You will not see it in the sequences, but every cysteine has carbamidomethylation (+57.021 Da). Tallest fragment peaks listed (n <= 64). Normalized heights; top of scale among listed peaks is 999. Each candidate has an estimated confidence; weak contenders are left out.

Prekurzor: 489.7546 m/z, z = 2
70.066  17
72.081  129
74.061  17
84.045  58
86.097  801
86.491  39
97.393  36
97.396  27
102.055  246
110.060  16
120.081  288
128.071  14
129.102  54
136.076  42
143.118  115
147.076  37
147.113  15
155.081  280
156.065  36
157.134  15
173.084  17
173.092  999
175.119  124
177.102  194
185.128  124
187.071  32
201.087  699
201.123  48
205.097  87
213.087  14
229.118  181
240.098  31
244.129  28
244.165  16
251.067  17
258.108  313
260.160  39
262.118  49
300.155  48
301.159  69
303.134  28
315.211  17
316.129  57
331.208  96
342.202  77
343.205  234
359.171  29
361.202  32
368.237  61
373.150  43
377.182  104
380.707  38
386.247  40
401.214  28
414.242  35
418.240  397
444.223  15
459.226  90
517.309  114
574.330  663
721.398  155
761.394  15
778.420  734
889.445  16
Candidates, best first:
- AEGFGVSGVR, 0.99
Modified residues: none; Formula: C42H67N13O14; Calculated monoisotopic mass: 977.4930 Da; Precursor error: +1.6 ppm; Matched intensity: 65%; Cleavages seen: 7 of 9; Precursor neutral mass: 977.495 Da; Order taken from the database: A1-E2, G8-V9
Peak identities: {"72.08": "imm. V", "84.05": "imm. E-H2O", "102.06": "imm. E", "120.08": "imm. F", "173.09": "a2", "175.12": "y1", "177.10": "internal GF-CO", "187.07": "internal EG", "201.09": "b2", "205.10": "internal GF", "240.10": "b3-H2O", "244.13": "internal GVS", "258.11": "b3", "262.12": "internal GFG", "331.21": "y3", "361.20": "y7^2", "380.71": "y8-H2O^2", "401.21": "y4-NH3", "418.24": "y4", "517.31": "y5", "574.33": "y6", "721.40": "y7", "761.39": "y8-NH3", "778.42": "y8", "889.45": "y9-H2O"}

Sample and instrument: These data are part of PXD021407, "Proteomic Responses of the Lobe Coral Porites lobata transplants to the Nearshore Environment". Species of origin: Porites lobata. Coral host S9 fraction in 6 M urea, centrifuged to remove zooxanthellae; reduced, alkylated, trypsin-digested; nanoLC C18 (5-35% acetonitrile, 90 min) on Q Exactive, top-20 DDA, triplicate injections, QC every 5th injection. The sample: material: coral fragment; extract: host S9 post-mitochondrial protein fraction, tryptic digest. Protein cleavage by trypsin. Fragmentation: HCD; instrument: Q Exactive.